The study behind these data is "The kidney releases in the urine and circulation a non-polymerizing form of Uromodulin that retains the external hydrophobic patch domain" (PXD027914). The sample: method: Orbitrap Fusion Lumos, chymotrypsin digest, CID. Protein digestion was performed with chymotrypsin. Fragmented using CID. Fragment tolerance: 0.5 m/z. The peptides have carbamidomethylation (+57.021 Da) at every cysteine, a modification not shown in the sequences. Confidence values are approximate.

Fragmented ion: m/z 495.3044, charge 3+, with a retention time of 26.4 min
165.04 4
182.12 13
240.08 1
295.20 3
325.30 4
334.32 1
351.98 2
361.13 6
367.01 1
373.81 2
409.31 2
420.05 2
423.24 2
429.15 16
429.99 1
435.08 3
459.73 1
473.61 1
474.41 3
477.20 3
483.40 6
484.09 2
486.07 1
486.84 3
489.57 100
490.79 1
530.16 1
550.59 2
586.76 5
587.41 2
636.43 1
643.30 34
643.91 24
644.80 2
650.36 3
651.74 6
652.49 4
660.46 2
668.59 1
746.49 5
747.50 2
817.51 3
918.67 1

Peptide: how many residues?
Residues: 13.

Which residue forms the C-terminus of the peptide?
Tyrosine (Y).

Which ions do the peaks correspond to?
{"y1": 182.12, "y2": 295.20, "y6": 746.49, "b6-NH3": 650.36, "b12-H2O^3": 429.15, "b12-H2O^2 or b12-NH3^2": 643.30, "prec-H2O^3": 489.57, "y6+i": 747.50}

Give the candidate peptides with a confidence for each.
QQKPGKAPKLLIY
Confidence in the match: almost certain, 99%
Also possible: none in contention

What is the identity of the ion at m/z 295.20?
The peak at m/z 295.20 is assigned to y2, which represents the last 2 residues (IY), charge 1+.